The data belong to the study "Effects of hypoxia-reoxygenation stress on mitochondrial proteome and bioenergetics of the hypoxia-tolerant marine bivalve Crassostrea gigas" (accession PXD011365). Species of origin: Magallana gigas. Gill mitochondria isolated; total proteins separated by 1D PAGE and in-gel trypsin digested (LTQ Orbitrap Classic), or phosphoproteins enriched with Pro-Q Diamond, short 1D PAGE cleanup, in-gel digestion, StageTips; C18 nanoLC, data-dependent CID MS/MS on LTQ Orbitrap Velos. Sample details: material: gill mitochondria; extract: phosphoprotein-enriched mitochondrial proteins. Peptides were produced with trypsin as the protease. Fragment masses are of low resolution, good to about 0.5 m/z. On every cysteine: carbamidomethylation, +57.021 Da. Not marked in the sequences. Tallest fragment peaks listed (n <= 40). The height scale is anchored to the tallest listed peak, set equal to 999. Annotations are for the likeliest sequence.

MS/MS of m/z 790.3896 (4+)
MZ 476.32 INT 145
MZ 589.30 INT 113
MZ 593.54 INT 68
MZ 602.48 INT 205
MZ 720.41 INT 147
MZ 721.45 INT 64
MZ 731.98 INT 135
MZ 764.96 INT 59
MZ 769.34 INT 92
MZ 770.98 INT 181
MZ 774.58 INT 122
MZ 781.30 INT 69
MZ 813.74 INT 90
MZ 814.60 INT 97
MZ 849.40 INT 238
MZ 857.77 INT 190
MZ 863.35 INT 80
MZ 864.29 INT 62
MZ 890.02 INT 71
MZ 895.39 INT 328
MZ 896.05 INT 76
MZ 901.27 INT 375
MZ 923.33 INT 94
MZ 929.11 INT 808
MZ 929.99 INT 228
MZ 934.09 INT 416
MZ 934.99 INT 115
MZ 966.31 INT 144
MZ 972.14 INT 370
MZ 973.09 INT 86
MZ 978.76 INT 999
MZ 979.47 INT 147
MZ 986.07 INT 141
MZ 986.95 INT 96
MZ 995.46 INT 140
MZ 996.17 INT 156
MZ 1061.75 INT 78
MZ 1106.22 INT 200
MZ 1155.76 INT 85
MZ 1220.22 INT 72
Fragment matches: 476.32 [y4], 589.30 [y5 +I], 720.41 [y6 +M], 849.40 [y7 +E], 602.48 [y11(2+)], 929.11 [b18(2+)], 978.76 [b19(2+) +V], 1106.22 [b22(2+) +PSA], 1155.76 [b23(2+) +V], 770.98 [b23(3+)], 1220.22 [b24(2+) +E], 857.77 [b25(3+) +M], 895.39 [b26(3+) +I], 1061.75 [b21-H2O(2+)], 972.14 [y27(3+) or b28(3+)], 721.45 [y6 isotope]
Possible identities:
1. STGTGKPMEITGTHTEIDVPSAVEMITEAR (confidence 90%)
Modifications: none
Theoretical neutral mass: 3157.5271 Da
Share of listed intensity explained: 57%
Backbone bonds with an ion: 7 of 29
Precursor neutral mass: 3157.529 Da